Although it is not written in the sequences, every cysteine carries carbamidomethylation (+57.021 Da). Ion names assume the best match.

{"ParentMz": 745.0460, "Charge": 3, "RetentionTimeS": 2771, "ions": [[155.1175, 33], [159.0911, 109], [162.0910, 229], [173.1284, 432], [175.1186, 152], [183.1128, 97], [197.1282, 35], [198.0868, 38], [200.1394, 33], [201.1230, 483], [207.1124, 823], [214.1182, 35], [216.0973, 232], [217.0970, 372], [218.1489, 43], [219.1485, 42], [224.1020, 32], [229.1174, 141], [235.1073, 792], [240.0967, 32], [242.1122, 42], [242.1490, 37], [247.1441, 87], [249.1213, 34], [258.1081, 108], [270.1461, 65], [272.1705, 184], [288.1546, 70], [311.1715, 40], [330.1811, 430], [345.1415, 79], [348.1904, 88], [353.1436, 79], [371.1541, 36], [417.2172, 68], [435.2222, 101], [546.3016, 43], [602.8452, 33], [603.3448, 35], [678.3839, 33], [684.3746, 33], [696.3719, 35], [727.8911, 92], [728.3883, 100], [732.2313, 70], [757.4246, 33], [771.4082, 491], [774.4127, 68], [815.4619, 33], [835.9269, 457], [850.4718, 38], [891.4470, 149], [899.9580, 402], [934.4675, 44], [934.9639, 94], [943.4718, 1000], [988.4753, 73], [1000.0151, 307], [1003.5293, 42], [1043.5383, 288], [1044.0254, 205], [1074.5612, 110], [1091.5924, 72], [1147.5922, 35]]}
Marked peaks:
int(SL-CO): 173.1284
y1: 175.1186
int(SL-H2O): 183.1128
int(SQ-H2O): 198.0868
int(SL): 201.1230
a2: 207.1124
int(SQ): 216.0973
b2-H2O: 217.0970
b2: 235.1073
int(QE-H2O): 240.0967
int(QE): 258.1081
int(SLS-H2O): 270.1461
y2: 272.1705
int(SLS): 288.1546
b3-H2O: 330.1811
int(SQE): 345.1415
b3: 348.1904
b4-H2O: 417.2172
b4: 435.2222
y9 2+: 546.3016
y10 2+: 602.8452
y10 2+ isotope: 603.3448
y11 2+: 684.3746
y12 2+: 727.8911
y12 2+ isotope: 728.3883
y13 2+: 771.4082
y14 2+: 835.9269
y15-NH3 2+: 891.4470
y15 2+: 899.9580
y16-H2O 2+: 934.4675
y16-NH3 2+: 934.9639
y16 2+: 943.4718
y17 2+: 1000.0151
y8-NH3: 1003.5293
y18 2+: 1043.5383
y9-NH3: 1074.5612
y9: 1091.5924
Best candidate: FSLSQESSYIATQYSLRPR, probability 0.99
Modifications: none
Elemental formula: C99H153N27O32
Theoretical neutral mass: 2232.1175 Da
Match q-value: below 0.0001
Protein: Delta(14)-sterol reductase LBR (LBR, Q14739)
Position in protein: 153-171
Protein's organism: Homo sapiens
Measured neutral mass: 2232.116 Da
Residues whose order the peaks leave open: A11-R17

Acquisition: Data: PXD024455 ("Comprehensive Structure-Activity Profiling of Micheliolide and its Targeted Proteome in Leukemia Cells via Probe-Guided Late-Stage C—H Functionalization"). The sample was sourced from Homo sapiens. Sample conditions: strain: M9-ENL1; material: cell lysate; extract: neutravidin pull-down with biotinylated micheliolide probe. Protein digestion was performed with trypsin. Mass spectrometer Q Exactive Plus, fragmentation HCD.